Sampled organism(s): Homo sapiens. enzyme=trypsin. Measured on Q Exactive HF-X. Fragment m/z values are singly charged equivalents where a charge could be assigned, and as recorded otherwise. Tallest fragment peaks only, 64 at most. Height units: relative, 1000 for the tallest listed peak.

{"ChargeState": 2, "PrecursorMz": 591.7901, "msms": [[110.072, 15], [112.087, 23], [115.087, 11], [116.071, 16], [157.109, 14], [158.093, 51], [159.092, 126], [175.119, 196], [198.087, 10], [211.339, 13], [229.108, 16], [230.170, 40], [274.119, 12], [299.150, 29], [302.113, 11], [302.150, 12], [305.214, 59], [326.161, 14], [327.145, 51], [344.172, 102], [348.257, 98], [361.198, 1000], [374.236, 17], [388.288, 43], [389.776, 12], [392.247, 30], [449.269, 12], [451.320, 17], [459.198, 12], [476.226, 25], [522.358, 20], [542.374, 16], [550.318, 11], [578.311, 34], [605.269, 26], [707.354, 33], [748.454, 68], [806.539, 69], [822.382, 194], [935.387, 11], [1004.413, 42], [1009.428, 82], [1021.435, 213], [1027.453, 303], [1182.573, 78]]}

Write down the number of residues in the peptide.
Peptide length = 7 residues.

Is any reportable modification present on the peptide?
Yes, it has a TMTpro tag on the N-terminus.

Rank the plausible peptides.
(tmtpro)-SGEEDWR (confident, 99%)

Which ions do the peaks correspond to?
112.087 Imm-R-NH3; 157.109 y1-H2O; 158.093 y1-NH3; 159.092 Imm-W; 175.119 y1; 274.119 internal DW-CO; 302.113 internal DW; 305.214 whole tag; 344.172 y2-NH3; 361.198 y2; 392.247 b1; 449.269 b2; 459.198 y3-NH3; 476.226 y3; 550.318 a3; 578.311 b3; 605.269 y4; 707.354 b4; 822.382 b5; 1182.573 precursor

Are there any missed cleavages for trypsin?
Count: 0.

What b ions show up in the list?
b1, b2, b3, b4 and b5.

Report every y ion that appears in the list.
y1, y2, y3 and y4.

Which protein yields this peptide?
Supervillin (SVIL, O95425), residues 1137 to 1143.